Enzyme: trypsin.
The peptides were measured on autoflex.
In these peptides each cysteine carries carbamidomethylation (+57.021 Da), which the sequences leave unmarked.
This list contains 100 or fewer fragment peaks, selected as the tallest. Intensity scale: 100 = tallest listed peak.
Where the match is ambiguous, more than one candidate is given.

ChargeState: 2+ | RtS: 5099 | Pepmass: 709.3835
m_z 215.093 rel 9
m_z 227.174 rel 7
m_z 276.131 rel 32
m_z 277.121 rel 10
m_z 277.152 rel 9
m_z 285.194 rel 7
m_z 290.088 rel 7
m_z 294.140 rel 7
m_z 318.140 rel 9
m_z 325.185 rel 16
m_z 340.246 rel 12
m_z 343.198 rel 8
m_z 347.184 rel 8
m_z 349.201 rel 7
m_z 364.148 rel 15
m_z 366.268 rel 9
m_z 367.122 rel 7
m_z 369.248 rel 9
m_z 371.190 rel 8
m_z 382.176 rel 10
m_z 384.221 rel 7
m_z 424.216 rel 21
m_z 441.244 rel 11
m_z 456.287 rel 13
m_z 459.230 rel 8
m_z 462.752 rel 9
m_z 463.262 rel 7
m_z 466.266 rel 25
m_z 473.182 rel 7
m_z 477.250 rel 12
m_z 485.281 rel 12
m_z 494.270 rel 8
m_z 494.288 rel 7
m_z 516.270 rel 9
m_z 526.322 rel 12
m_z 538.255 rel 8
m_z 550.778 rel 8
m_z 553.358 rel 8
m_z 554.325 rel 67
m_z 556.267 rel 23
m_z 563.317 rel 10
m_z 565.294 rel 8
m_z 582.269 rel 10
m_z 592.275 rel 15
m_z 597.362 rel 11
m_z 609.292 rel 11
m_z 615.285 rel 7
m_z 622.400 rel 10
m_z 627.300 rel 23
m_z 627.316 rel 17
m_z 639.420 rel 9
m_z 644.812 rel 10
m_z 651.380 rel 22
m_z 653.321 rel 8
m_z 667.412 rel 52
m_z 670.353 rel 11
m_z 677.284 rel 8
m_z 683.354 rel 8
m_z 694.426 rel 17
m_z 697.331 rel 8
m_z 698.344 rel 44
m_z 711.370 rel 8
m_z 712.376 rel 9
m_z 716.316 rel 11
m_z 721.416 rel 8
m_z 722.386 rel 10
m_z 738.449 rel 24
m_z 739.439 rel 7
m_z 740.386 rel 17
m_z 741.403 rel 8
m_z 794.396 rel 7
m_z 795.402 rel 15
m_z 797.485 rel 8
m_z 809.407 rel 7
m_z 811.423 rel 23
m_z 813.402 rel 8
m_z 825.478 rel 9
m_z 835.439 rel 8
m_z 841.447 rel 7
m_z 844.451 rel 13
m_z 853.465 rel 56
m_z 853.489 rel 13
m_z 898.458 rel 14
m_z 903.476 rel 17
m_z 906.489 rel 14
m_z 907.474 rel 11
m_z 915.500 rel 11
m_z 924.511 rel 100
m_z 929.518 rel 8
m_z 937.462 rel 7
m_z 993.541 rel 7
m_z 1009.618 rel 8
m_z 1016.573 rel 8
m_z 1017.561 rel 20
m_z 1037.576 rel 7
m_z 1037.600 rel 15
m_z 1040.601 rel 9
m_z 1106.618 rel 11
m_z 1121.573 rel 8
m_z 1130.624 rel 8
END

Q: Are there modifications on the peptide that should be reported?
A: The answer is no.

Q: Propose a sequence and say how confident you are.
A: LLAAGQLADALSQF
How sure: 99%

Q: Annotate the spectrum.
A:
mz,ion
227.174,b2
276.131,y2-18
277.121,y2-17
294.140,y2
364.148,y3-17
369.248,b4
371.190,internal LADA
554.325,b6
565.294,y5
639.420,a7
667.412,b7
721.416,b8-17
738.449,b8
825.478,a9
853.489,b9
906.489,b10-18
907.474,b10-17
924.511,b10
1037.600,b11
1106.618,b12-18